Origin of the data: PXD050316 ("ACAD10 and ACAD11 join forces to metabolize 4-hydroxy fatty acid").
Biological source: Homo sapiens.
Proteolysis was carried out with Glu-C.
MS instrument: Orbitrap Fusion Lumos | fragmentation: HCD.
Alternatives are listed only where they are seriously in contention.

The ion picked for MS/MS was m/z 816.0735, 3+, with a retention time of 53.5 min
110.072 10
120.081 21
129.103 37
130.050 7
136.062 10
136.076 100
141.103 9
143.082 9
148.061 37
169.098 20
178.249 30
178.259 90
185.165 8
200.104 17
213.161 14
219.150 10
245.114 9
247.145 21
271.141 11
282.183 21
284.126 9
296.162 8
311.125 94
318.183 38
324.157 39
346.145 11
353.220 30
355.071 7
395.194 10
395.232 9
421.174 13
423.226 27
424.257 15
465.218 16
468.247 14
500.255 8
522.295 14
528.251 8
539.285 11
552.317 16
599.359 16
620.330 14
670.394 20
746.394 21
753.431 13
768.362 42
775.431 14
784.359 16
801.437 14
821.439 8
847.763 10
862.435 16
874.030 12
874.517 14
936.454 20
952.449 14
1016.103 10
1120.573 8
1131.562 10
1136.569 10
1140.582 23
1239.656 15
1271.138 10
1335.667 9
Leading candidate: FVAM(+15.99)PALAPPEVVMDPALAAQYE
Chance of being right: 90%
Mods: oxidation on M4
Calculated monoisotopic mass: 2445.1960 Da
Share of listed intensity explained: 52%
Source protein: GTP-binding nuclear protein Ran (RAN, P62826)
Position in protein: 176-198
Neutral mass: 2445.199 Da
Ions assigned: immonium F = 120.081, y(1)-H2O = 130.050, immonium Y = 136.076, y(1) = 148.061, a(2) = 219.150, b(2) = 247.145, int. AAQ = 271.141, int. PAL = 282.183, int. DPA = 284.126, y(2) = 311.125, b(3) = 318.183, int. PPE = 324.157, int. VMD = 346.145, int. PALA = 353.220, int. APPE = 395.194, y(3)-H2O = 421.174, int. PPEV = 423.226, int. PALAA = 424.257, b(4) = 465.218, int. PPEVV = 522.295, int. PALAAQ = 552.317, b(7) = 746.394, b(8)-CH4SO = 753.431, y(8) = 862.435, b(11) = 1140.582, b(12) = 1239.656